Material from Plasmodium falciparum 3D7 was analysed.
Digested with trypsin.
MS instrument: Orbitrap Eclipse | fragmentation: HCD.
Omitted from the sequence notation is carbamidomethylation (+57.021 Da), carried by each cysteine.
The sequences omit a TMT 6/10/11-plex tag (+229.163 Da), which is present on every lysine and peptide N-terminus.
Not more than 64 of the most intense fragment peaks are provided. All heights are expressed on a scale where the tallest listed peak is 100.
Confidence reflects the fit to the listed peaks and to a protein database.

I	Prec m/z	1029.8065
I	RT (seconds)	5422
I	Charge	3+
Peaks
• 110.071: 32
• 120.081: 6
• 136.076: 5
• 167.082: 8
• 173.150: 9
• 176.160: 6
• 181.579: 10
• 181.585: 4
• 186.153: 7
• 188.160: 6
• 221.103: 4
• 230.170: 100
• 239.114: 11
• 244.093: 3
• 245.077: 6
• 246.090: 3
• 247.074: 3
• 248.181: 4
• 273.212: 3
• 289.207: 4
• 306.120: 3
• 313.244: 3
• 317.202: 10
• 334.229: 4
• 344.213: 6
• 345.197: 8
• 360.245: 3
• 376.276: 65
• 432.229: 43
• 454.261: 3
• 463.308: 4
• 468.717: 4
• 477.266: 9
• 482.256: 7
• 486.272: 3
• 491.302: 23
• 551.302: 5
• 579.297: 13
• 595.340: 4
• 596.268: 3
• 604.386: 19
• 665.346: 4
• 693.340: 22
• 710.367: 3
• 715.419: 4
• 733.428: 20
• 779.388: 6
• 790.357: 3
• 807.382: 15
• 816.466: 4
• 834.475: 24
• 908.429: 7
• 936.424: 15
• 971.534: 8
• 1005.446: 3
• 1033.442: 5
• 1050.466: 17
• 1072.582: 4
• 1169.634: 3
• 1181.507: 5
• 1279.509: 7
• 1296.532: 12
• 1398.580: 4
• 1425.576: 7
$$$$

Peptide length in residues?
22 amino acid residues.

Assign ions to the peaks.
y1 = 376.276; y2 = 491.302; y3 = 604.386; y4 = 733.428; y5 = 834.475; y6 = 971.534; y6^2 = 486.272; y7 = 1072.582; y8 = 1169.634; b1 = 317.202; b2 = 432.229; b3 = 579.297; b4 = 693.340; b5 = 807.382; b6 = 936.424; b7 = 1050.466; b8 = 1181.507; b9 = 1296.532; b10 = 1425.576; y4-H2O = 715.419; y5-H2O = 816.466; y6-H2O^2 = 477.266; b5-NH3 = 790.357; b7-NH3 = 1033.442; b9-NH3 = 1279.509; a1 = 289.207; a3 = 551.302; a4 = 665.346; a5 = 779.388; a6 = 908.429; int TH-H2O = 221.103; int TH = 239.114; int NE = 244.093; int DE = 245.077; int NM = 246.090; int MD = 247.074; H immonium = 110.071; F immonium = 120.081; tag ion = 230.170

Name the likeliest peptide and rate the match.
SDFNNENMDELNVS[+79.9663]PTHTEIDK (prob. 99%)

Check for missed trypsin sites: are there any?
The peptide contains none.

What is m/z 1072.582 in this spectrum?
The peak at m/z 1072.582 comes from y7, that is, the last 7 residues (THTEIDK), charge 1+.

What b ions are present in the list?
b1, b2, b3, b4, b5, b6, b7, b8, b9 and b10.

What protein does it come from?
Uncharacterized protein (PF3D7_0825000, C0H4X7), residues 1506 to 1527.